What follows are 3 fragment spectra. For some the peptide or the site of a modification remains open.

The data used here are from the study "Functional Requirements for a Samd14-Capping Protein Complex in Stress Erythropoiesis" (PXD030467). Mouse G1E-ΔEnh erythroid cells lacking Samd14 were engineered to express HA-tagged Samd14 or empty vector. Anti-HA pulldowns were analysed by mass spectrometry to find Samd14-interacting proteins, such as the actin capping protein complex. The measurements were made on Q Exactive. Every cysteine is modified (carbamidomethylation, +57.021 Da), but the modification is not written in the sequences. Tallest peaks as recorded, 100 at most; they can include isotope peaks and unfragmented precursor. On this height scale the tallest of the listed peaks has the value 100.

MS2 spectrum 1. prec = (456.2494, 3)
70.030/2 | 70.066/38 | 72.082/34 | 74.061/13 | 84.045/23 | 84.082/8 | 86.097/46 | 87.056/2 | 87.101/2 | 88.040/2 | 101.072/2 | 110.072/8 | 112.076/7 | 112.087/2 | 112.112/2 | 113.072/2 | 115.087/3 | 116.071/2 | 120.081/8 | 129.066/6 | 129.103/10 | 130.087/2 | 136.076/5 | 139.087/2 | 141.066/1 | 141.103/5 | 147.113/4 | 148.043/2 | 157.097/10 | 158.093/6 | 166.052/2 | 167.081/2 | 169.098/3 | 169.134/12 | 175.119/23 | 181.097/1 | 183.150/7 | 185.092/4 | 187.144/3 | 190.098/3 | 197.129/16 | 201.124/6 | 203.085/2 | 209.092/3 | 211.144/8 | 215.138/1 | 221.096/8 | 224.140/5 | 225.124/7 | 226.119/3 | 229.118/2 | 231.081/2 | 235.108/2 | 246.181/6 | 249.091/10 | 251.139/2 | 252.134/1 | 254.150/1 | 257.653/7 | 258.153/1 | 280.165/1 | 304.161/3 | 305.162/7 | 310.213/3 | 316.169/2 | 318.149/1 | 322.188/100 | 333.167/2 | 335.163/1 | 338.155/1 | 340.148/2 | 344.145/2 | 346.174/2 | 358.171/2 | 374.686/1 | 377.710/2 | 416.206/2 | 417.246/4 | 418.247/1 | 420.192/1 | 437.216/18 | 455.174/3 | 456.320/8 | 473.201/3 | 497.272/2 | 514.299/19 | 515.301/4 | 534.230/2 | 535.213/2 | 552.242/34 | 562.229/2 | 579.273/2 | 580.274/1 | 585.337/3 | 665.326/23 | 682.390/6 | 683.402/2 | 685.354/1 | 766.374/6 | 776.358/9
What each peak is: 175.119 y1, 304.161 y2, 417.246 y3, 514.299 y4, 257.653 y4²⁺, 585.337 y5, 682.390 y6, 685.354 b6, 158.093 y1-NH3, 497.272 y4-NH3, 358.171 internal-N[+0.9840]NK, 473.201 internal-N[+0.9840]NKD, 70.066 immonium P, 72.082 immonium V, 84.045 immonium E-H2O, 84.082 immonium K-NH3, 86.097 immonium L/I, 87.056 immonium N, 88.040 immonium D, 112.087 immonium R-NH3, 87.101 immonium L/I M+1, 258.153 y4²⁺ M+1, 418.247 y3 M+1, 515.301 y4 M+1, 683.402 y6 M+1
Putative IDs:
  VN[+0.9840]NKDLPAPIER (more likely than not, 65%)
  VNN[+0.9840]KDLPAPIER (less likely, 30%)
The doubt is over which residue is modified.

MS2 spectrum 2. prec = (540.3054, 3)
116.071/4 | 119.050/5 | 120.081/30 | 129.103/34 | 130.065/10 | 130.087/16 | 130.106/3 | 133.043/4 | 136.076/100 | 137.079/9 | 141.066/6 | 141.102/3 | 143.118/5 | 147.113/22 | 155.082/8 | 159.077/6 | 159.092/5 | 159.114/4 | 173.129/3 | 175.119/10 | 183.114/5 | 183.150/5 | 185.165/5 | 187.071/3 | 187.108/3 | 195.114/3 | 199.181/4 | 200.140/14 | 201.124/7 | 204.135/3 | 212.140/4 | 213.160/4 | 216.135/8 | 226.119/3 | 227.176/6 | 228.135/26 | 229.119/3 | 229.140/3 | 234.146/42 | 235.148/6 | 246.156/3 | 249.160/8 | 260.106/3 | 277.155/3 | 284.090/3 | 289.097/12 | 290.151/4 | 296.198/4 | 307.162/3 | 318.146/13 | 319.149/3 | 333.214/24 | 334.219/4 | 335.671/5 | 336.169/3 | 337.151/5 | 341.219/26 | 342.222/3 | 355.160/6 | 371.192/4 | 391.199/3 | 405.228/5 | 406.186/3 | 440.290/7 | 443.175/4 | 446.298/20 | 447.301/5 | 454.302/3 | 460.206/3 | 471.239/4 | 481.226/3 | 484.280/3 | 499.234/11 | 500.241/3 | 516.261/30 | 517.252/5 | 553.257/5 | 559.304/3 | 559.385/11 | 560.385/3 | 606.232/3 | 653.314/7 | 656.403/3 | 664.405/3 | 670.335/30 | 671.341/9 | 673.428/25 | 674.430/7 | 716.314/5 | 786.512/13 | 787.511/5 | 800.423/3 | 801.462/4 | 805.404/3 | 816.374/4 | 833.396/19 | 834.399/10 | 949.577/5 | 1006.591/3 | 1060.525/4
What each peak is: 147.113 y1, 234.146 y2, 333.214 y3, 446.298 y4, 559.385 y5, 673.428 y6, 786.512 y7, 949.577 y8, 1006.591 y9, 516.261 b4, 307.162 b5²⁺, 670.335 b6, 335.671 b6²⁺, 833.396 b7, 1060.525 b9, 129.103 y1-H2O, 130.087 y1-NH3, 216.135 y2-H2O, 656.403 y6-NH3, 499.234 b4-NH3, 653.314 b6-NH3, 816.374 b7-NH3, 805.404 a7, 155.082 internal-PG, 159.114 internal-VS-CO, 185.165 internal-LV-CO, 187.108 internal-VS, 199.181 internal-IL-CO, 200.140 internal-LN-CO, 213.160 internal-LV, 226.119 internal-QP, 227.176 internal-IL, 228.135 internal-LN, 249.160 internal-YL-CO, 260.106 internal-VC, 277.155 internal-YL, 289.097 internal-CQ, 318.146 internal-PGY, 341.219 internal-LNI, 391.199 internal-YLN, 440.290 internal-NILV, 443.175 internal-CQPG, 454.302 internal-LNIL, 133.043 immonium C(cam), 136.076 immonium Y, 130.106 y1-H2O M+1, 137.079 immonium Y M+1, 229.140 internal-LN M+1, 235.148 y2 M+1, 319.149 internal-PGY M+1, 334.219 y3 M+1, 336.169 b6²⁺ M+1, 342.222 internal-LNI M+1, 447.301 y4 M+1, 500.241 b4-NH3 M+1, 560.385 y5 M+1, 671.341 b6 M+1, 674.430 y6 M+1, 787.511 y7 M+1, 834.399 b7 M+1
Putative IDs:
  KVCQPGYLNILVSK (almost certain, 99%)

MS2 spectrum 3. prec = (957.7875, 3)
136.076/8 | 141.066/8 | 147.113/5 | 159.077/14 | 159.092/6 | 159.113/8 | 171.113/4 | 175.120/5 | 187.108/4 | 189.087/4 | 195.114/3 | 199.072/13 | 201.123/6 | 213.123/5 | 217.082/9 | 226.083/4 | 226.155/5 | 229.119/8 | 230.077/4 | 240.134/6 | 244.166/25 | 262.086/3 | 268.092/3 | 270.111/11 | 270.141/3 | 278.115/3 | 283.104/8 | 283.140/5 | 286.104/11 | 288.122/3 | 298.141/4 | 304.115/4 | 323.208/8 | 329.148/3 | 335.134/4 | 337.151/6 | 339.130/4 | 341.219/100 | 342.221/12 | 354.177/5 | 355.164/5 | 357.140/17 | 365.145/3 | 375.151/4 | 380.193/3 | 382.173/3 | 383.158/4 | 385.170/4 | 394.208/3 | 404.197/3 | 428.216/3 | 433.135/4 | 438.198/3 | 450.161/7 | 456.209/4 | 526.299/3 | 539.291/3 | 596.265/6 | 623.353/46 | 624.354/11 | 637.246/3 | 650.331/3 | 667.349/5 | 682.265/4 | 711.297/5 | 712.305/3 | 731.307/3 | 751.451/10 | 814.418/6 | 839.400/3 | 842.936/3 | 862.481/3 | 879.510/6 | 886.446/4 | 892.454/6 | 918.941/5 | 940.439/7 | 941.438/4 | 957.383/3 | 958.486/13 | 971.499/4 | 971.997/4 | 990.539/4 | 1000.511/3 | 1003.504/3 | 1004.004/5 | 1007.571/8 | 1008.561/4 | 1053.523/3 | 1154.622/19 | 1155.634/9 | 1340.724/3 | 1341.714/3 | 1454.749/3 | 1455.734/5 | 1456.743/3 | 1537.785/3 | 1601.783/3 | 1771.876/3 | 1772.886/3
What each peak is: 147.113 y1, 244.166 y2, 341.219 y3, 171.113 y3²⁺, 526.299 y5, 623.353 y6, 751.451 y7, 879.510 y8, 1007.571 y9, 1154.622 y10, 1340.724 y11, 1454.749 y12, 1601.783 y13, 1003.504 y17²⁺, 159.077 b2, 288.122 b3, 375.151 b4, 226.155 y2-H2O, 323.208 y3-H2O, 862.481 y8-NH3, 990.539 y9-NH3, 1537.785 y13-CH4SO, 1771.876 y15-CH4SO, 971.499 y17-CH4SO²⁺, 141.066 b2-H2O, 270.111 b3-H2O, 357.140 b4-H2O, 456.209 b5-H2O, 159.113 internal-SV-CO, 187.108 internal-SV, 189.087 internal-SE-CO, 195.114 internal-PP, 199.072 internal-SE-H2O, 201.123 internal-IS, 217.082 internal-SE, 230.077 internal-DN, 262.086 internal-M[+15.9949]N, 278.115 internal-NY, 283.140 internal-PGQ, 286.104 internal-SES-H2O, 304.115 internal-SES, 329.148 internal-VDN, 335.134 internal-NYG, 380.193 internal-PGQP, 404.197 internal-FQQ, 450.161 internal-DNYG, 136.076 immonium Y, 159.092 immonium W, 342.221 y3 M+1, 624.354 y6 M+1, 971.997 y17-CH4SO²⁺ M+1, 1004.004 y17²⁺ M+1, 1008.561 y9 M+1, 1155.634 y10 M+1, 1341.714 y11 M+1, 1455.734 y12 M+1, 1456.743 y12 M+2, 1772.886 y15-CH4SO M+1
Putative IDs:
  ASESVDNYGISFM[+15.9949]NWFQQKPGQPPK (almost certain, 99%)